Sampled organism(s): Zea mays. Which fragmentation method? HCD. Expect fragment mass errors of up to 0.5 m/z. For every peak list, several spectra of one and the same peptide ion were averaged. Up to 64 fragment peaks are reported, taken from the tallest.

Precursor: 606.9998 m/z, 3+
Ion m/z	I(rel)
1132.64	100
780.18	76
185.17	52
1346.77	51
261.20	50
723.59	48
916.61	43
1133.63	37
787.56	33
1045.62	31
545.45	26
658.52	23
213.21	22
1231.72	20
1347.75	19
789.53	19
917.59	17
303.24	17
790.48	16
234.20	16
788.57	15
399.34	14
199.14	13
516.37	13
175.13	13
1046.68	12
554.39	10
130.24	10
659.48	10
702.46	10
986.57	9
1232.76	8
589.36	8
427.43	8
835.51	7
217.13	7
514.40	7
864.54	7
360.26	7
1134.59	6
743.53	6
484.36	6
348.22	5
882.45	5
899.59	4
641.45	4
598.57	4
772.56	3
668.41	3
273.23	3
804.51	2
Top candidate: FILVDVSEEEIELRK
How sure: near certain, 99%
Other candidates: n/a
PTMs: none | Chemical formula: C82H135N19O27 | Share of listed intensity explained: 71% | Cleavages seen: 12 of 14
Fragment assignments: 130.24 = y1-NH3; 261.20 = b2; 273.23 = y4²⁺; 303.24 = y2; 399.34 = y3-NH3; 545.45 = y4; 641.45 = y5-NH3; 658.52 = y5; 659.48 = y5+i; 702.46 = b12²⁺; 723.59 = y12²⁺; 780.18 = y13²⁺; 787.56 = y6; 788.57 = y6+i; 899.59 = y7-NH3; 916.61 = y7; 917.59 = y7+i; 1045.62 = y8; 1046.68 = y8+i; 1132.64 = y9; 1133.63 = y9+i; 1231.72 = y10; 1232.76 = y10+i; 1346.77 = y11; 1347.75 = y11+i